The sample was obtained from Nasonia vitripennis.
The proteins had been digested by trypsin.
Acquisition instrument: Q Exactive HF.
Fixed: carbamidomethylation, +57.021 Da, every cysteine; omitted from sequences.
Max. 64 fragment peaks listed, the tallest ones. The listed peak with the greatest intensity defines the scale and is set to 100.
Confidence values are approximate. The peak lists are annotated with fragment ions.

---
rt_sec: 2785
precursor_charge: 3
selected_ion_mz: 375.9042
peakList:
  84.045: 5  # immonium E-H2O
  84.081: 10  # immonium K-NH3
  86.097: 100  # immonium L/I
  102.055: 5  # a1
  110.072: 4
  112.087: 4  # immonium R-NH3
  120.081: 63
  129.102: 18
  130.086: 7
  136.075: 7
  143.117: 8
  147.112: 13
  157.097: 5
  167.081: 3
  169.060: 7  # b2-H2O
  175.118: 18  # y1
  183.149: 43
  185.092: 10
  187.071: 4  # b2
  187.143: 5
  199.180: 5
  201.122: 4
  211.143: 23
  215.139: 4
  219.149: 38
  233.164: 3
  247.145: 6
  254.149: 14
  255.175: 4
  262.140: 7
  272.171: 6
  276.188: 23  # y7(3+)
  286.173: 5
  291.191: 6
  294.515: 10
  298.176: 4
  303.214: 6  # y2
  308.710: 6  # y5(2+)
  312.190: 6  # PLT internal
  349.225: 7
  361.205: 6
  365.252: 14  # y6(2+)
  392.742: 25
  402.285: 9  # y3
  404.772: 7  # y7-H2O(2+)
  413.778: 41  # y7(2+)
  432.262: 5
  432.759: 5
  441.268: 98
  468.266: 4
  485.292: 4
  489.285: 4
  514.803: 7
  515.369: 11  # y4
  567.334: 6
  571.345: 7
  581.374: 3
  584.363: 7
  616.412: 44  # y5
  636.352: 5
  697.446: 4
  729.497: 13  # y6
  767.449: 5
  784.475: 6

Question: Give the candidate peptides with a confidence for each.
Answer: EGIPLTIVKR (prob. 99%)